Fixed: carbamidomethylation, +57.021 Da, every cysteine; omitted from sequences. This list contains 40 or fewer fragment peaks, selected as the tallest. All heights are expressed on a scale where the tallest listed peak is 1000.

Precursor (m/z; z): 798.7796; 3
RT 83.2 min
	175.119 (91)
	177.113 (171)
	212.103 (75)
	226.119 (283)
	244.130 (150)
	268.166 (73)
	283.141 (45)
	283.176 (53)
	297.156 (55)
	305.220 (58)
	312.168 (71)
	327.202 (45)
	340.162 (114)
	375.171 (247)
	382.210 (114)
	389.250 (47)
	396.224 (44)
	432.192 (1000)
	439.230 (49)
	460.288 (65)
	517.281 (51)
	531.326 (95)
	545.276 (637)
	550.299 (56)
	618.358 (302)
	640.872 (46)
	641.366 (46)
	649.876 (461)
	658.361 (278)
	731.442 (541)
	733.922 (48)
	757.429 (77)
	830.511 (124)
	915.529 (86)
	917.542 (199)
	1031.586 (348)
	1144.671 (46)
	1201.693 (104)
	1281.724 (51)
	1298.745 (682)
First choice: [Carbamyl]-TVMGILVGGGPAPGINSVISAATIR - high
Elemental formula: C104H180N30O32S
Observed mass: 2393.317 Da
Residues whose order the peaks leave open: T1-V2, P11-A12, T23-I24
Annotation: 175.119 -> y1, 212.103 -> int. GGP, 226.119 -> b2-H2O, 244.130 -> b2, 268.166 -> int. PGI, 283.141 -> int. GGPA, 327.202 -> int. LVGG, 375.171 -> b3, 382.210 -> int. PGIN, 389.250 -> y3, 432.192 -> b4, 460.288 -> y4, 517.281 -> a5, 531.326 -> y5, 545.276 -> b5, 550.299 -> int. PAPGIN, 618.358 -> y6, 640.872 -> y13-H2O++, 641.366 -> y13-NH3++, 649.876 -> y13++, 658.361 -> b6, 731.442 -> y7, 733.922 -> y15++, 757.429 -> b7, 830.511 -> y8, 917.542 -> y9, 1031.586 -> y10, 1144.671 -> y11, 1201.693 -> y12, 1281.724 -> y13-NH3, 1298.745 -> y13

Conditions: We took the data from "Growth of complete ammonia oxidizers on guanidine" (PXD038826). The sample analysed here came from Candidatus Nitrospira inopinata. Enzyme used for proteolysis: trypsin. Instrument: Q Exactive HF (fragmentation by HCD).